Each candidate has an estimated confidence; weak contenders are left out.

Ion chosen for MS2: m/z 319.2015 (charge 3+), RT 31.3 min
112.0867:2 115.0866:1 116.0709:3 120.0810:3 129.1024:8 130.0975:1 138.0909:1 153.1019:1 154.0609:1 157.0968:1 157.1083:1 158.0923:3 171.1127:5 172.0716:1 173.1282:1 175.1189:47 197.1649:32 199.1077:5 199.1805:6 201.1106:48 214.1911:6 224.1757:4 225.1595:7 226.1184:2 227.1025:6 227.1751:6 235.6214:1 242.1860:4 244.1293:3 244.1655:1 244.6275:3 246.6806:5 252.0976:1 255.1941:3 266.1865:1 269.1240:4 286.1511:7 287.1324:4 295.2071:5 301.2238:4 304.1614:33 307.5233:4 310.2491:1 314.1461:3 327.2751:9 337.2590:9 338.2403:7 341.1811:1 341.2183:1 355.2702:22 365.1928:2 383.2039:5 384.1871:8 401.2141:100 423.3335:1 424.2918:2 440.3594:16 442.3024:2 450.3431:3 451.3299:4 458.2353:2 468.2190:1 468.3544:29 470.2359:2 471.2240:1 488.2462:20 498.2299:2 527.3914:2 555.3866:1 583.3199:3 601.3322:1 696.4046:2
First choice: KILLSPER
Confidence: 99%
Modified residues: none | Calculated monoisotopic mass: 954.5862 Da | Explained intensity: 79% | Bonds covered: 6 of 7 | Source protein: DNA-directed RNA polymerase II subunit RPB1 (POLR2A, P24928) | Protein positions: 213-220 | Taxon: Homo sapiens | Observed mass: 954.583 Da
Annotation: imm(R-NH3) 112.0867 | y1-H2O 157.1083 | y1-NH3 158.0923 | y1 175.1189 | int(PE-CO) 199.1077 | int(IL-CO) 199.1805 | y3^2 201.1106 | a2 214.1911 | b2-H2O 224.1757 | b2-NH3 225.1595 | int(PE) 227.1025 | int(IL) 227.1751 | y4-H2O^2 235.6214 | b2 242.1860 | y4^2 244.6275 | y2-H2O 286.1511 | y2-NH3 287.1324 | y2 304.1614 | a3 327.2751 | b3-H2O 337.2590 | b3-NH3 338.2403 | b3 355.2702 | y3-H2O 383.2039 | y3-NH3 384.1871 | y3 401.2141 | a4 440.3594 | b4-H2O 450.3431 | b4-NH3 451.3299 | b4 468.3544 | y4-H2O 470.2359 | y4-NH3 471.2240 | y4 488.2462 | a5 527.3914 | b5 555.3866 | y5-H2O 583.3199 | y5 601.3322 | y6-H2O 696.4046

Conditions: Species of origin: Homo sapiens. The proteins had been digested by trypsin. Tandem mass spectra were obtained by HCD.